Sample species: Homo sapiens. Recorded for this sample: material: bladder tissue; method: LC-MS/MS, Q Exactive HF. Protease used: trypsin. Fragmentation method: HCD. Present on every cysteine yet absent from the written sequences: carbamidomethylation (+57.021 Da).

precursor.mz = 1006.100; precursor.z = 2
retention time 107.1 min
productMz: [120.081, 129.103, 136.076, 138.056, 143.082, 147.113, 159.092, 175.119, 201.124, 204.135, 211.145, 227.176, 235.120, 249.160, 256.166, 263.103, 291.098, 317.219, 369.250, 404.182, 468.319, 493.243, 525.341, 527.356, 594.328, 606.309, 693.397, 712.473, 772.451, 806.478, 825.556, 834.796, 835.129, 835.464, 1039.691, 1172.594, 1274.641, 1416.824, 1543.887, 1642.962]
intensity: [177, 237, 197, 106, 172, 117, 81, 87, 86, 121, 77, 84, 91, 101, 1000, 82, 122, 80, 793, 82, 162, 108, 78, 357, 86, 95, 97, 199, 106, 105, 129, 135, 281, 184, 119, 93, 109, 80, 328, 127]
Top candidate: (carb)-VLLVGADNFTLLGKPLLGK
Probability: 99%
Modified residues: carbamylation on the N-terminus | Molecular formula: C94H159N23O25 | Calculated mass: 2010.1877 Da | Bonds covered: 12 of 18 | Stretches of unproven order: A6-F9, T10-L11, G13-K14, P15-L16
Peak annotations: immonium F = 120.081 | y1-H2O+ = 129.103 | b1+ = 143.082 | y1+ = 147.113 | y2+ = 204.135 | int. PL = 211.145 | int. LL = 227.176 | b2+ = 256.166 | y3+ = 317.219 | b3+ = 369.250 | b4+ = 468.319 | b5+ = 525.341 | y5+ = 527.356 | b7-H2O+ = 693.397 | y7+ = 712.473 | y15++ = 772.451 | y8+ = 825.556 | y10+ = 1039.691 | y15+ = 1543.887 | y16+ = 1642.962